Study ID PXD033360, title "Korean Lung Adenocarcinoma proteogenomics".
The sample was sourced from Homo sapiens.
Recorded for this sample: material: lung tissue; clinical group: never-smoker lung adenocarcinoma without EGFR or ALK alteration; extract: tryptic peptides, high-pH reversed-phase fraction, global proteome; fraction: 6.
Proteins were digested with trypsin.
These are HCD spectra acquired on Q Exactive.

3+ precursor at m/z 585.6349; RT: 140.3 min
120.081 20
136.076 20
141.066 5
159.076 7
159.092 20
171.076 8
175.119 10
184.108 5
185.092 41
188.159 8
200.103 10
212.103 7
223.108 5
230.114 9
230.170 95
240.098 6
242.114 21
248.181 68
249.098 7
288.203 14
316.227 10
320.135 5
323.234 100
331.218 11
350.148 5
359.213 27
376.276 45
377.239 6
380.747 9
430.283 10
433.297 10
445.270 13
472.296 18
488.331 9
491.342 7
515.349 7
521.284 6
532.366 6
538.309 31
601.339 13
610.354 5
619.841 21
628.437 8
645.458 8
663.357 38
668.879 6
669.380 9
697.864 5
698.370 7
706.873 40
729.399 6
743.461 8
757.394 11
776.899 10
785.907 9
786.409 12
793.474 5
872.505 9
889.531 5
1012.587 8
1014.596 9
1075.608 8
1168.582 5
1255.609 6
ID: [Acetyl]-AAGTSSYWEDLRK[TMT6plex]
Conf.: 99%
Close rivals: n/a
Mods: acetylation on the N-terminus and a TMT 6/10/11-plex tag on K13
Chemical formula: C75[13C]4H120N19[15N]O25
Cleavages seen: 10 of 12
Protein match: Golgi SNAP receptor complex member 1 (GOSR1, O95249)
Taxon: Homo sapiens
Assigned peaks:
y_1: 376.276
y_3: 645.458
y_3^2: 323.234
y_4^2: 380.747
y_5: 889.531
y_5^2: 445.270
y_6: 1075.608
y_6^2: 538.309
y_7^2: 619.841
y_8^2: 663.357
y_9^2: 706.873
y_10^2: 757.394
y_11^2: 785.907
b_2: 185.092
b_3: 242.114
y_2-NH3: 515.349
y_3-NH3: 628.437
y_4-NH3: 743.461
y_5-NH3: 872.505
y_9-H2O^2: 697.864
y_11-H2O^2: 776.899
internal GT-H2O: 141.066
internal GT: 159.076
internal AGT-H2O: 212.103
internal AGT: 230.114
internal YW: 350.148
Imm-Y: 136.076
Imm-W: 159.092
cleaved tag: 230.170
y_9-H2O^2 iso1: 698.370
y_11^2 iso1: 786.409